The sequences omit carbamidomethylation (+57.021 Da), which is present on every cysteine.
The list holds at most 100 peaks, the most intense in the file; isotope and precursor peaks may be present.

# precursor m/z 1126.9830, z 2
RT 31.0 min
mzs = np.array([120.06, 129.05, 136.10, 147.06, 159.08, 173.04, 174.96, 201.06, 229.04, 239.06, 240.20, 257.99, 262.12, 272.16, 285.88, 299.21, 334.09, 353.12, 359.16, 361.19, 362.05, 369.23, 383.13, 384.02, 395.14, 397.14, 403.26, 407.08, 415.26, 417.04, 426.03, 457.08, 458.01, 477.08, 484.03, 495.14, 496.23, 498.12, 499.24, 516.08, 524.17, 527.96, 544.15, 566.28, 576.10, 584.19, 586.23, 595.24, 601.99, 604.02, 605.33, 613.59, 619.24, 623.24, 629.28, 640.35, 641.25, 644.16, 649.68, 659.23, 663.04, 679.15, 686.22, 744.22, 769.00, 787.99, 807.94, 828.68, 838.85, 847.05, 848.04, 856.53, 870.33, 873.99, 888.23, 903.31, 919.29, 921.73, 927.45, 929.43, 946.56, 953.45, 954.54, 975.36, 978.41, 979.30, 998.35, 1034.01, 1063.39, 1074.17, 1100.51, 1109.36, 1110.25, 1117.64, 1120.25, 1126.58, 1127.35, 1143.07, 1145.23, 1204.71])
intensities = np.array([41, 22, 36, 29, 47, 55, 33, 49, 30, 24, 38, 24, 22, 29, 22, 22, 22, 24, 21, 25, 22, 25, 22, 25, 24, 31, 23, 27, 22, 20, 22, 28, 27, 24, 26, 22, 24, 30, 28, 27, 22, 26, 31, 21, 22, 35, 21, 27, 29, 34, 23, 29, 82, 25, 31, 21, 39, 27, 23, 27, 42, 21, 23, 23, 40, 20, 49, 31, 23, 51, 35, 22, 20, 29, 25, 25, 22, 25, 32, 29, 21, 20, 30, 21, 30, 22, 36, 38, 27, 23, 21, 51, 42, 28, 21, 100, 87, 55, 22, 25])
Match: SLMDNPMVQQMMNNPDTMR
Confidence in the match: 90%
PTMs: none
Formula: C89H149N27O31S5
Calculated mass: 2251.9516 Da
Error: -0.1 ppm
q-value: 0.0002
Source protein: Ubiquilin-like protein (Ubqn, Q9VWD9)
Taxon: Drosophila melanogaster
Order not shown by the fragments: S1-L2, M3-V8, M12-N14, P15-D16, T17-M18
Interpreted peaks: a2 (173.04), y1 (174.96), b2 (201.06), y3 (407.08), b5-NH3 (544.15), y5 (619.24), b8-H2O (870.33), b8 (888.23), y8 (978.41), y8 13C (979.30), b9-H2O (998.35), y9 (1109.36), y9 13C (1110.25)

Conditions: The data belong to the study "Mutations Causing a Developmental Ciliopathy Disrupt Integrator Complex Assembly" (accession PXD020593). Species listed for the study: Drosophila melanogaster and Homo sapiens. The sample: strain: S2. Proteins were proteolysed with trypsin. MS/MS acquired on Orbitrap Fusion. Low-resolution MS/MS; allow 0.5 m/z on fragment masses.